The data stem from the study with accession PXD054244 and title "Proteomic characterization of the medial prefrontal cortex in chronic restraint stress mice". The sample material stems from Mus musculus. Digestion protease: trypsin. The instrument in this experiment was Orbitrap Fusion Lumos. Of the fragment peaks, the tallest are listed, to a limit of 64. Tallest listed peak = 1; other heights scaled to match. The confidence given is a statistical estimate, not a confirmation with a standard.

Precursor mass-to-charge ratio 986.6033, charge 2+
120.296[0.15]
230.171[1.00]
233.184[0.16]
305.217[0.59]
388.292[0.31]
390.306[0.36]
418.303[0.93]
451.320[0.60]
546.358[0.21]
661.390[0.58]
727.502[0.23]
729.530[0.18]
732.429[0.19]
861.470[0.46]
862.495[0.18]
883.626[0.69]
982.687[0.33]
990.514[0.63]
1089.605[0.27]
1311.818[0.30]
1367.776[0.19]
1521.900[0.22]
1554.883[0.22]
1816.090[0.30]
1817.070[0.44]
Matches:
  [TMTpro]-LQDAEEVK[TMTpro]K[TMTpro] (99%)
PTMs: a TMTpro tag on the N-terminus, a TMTpro tag on K8 and a TMTpro tag on K9; Formula: C69[13C]21H153N15[15N]6O26; Theoretical neutral mass: 1971.1822 Da; Bonds covered: 8 of 8; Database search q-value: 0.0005
What each peak is: y1 at 451.320; y2 at 883.626; y3 at 982.687; y6 at 1311.818; y8 at 1554.883; b1 at 418.303; b2 at 546.358; b3 at 661.390; b4 at 732.429; b5 at 861.470; b6 at 990.514; b8 at 1521.900; a1 at 390.306; whole tag at 305.217